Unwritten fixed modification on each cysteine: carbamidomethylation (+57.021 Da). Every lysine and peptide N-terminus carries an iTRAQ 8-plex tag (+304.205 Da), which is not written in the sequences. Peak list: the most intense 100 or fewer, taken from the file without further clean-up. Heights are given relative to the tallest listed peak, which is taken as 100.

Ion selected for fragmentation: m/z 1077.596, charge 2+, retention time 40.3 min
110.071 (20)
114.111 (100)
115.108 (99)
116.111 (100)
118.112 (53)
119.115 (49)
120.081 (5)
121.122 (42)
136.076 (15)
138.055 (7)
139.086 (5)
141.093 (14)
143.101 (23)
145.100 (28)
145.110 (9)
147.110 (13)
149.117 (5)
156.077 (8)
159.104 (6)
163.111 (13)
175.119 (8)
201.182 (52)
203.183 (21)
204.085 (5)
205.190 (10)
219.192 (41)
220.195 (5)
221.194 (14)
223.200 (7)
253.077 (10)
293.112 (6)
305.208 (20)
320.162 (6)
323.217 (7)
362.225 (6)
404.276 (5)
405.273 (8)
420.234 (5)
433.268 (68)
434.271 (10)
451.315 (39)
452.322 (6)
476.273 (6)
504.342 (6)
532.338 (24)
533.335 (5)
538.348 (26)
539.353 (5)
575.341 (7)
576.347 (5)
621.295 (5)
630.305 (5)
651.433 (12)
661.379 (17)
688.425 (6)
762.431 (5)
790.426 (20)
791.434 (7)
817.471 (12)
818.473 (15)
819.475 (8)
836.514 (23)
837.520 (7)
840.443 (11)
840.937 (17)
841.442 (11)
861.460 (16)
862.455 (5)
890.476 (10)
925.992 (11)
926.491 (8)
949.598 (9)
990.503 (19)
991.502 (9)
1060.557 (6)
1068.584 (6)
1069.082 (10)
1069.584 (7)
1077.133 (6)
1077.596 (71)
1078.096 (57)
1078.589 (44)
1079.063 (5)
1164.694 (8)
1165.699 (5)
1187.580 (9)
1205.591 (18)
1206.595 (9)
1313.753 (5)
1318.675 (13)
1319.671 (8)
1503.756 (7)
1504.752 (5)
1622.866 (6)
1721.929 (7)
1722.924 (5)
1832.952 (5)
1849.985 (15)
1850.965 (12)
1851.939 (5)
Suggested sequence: QVEEAESQIGQLSK (99%)
PTMs: only the fixed ones
Monoisotopic mass: 2153.1789 Da
Share of listed intensity explained: 64%
Protein's organism: Penaeus vannamei
Precursor neutral mass: 2153.177 Da
Fragment assignments: 114.111 is tag reporter; 115.108 is tag reporter; 116.111 is tag reporter; 118.112 is tag reporter; 119.115 is tag reporter; 121.122 is tag reporter; 405.273 is a1; 433.268 is b1; 434.271 is b1 M+1; 451.315 is y1; 452.322 is y1 M+1; 504.342 is a2; 532.338 is b2; 538.348 is y2; 539.353 is y2 M+1; 651.433 is y3; 661.379 is b3; 762.431 is a4; 790.426 is b4; 791.434 is b4 M+1; 836.514 is y5; 837.520 is y5 M+1; 861.460 is b5; 949.598 is y6; 990.503 is b6; 991.502 is b6 M+1; 1068.584 is parent-H2O(2+); 1069.082 is parent-NH3(2+); 1069.584 is parent-NH3(2+) M+1; 1077.596 is parent(2+); 1078.096 is parent(2+) M+1; 1078.589 is parent(2+) M+2; 1164.694 is y8; 1165.699 is y8 M+1; 1187.580 is b8-H2O; 1205.591 is b8; 1206.595 is b8 M+1; 1318.675 is b9; 1319.671 is b9 M+1; 1503.756 is b11; 1504.752 is b11 M+1; 1622.866 is y12; 1721.929 is y13; 1722.924 is y13 M+1

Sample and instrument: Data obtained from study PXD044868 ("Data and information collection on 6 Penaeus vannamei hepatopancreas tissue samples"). The origin of the sample is Penaeus vannamei. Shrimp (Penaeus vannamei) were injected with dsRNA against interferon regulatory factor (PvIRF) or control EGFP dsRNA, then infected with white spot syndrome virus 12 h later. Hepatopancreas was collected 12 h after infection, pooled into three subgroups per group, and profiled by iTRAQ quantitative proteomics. Recorded for this sample: material: hepatopancreas; treatment: white spot syndrome virus infection; time: 12 h post infection. The protease used was trypsin. Acquisition instrument: Q Exactive HF.